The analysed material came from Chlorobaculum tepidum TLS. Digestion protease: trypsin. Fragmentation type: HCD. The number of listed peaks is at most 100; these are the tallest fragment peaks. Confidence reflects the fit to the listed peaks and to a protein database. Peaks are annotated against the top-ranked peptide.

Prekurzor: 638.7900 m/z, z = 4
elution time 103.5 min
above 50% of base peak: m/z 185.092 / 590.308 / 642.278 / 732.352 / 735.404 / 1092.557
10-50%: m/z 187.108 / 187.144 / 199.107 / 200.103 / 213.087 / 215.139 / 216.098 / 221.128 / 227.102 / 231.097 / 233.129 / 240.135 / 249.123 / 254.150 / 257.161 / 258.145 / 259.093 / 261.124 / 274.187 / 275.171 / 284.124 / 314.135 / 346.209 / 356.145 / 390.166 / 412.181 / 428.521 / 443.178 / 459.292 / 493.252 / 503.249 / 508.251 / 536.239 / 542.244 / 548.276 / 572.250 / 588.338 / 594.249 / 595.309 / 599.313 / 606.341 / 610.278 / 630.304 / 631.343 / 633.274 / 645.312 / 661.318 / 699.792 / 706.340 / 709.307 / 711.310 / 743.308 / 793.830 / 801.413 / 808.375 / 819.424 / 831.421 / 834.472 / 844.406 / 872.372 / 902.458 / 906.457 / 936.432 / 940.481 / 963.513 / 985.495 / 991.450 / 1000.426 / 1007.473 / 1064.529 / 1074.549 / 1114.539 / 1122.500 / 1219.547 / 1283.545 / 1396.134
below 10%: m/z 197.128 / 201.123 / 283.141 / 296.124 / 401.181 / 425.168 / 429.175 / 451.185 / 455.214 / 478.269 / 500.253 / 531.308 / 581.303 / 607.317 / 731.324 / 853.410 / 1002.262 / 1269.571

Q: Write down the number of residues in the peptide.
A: The peptide has 21 residues.

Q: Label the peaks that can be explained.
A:
- 572.250: y4
- 709.307: y5
- 872.372: y6
- 1000.426: y7
- 536.239: y8²⁺
- 1283.545: y10
- 642.278: y10²⁺
- 428.521: y10³⁺
- 699.792: y11²⁺
- 743.308: y12²⁺
- 793.830: y13²⁺
- 706.340: b6
- 819.424: b7
- 508.251: y4-CH4SO
- 645.312: y5-CH4SO
- 808.375: y6-CH4SO
- 936.432: y7-CH4SO
- 1007.473: y8-CH4SO
- 1122.500: y9-CH4SO
- 1219.547: y10-CH4SO
- 610.278: y10-CH4SO²⁺
- 633.274: y10-H2O²⁺
- 711.310: y12-CH4SO²⁺
- 199.107: b4-NH3²⁺
- 801.413: b7-H2O
- 284.124: int(PDA)
- 390.166: int(PYE)
- 412.181: int(PDAQ)
- 451.185: int(FTSD)
- 503.249: int(PYEI)

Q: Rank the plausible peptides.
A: TSKPYEIFTSDPDAQYHSM[Oxidation]YR, probability 99%
Likely co-fragmented peptide: SPEEVFEIAQK [z=2] - b2 185.092, y2 275.171, b3 314.135, y3 346.209, b4 443.178, y4 459.292, b5 542.244, y5 588.338, y6 735.404, y7 834.472, y8 963.513, y9 1092.557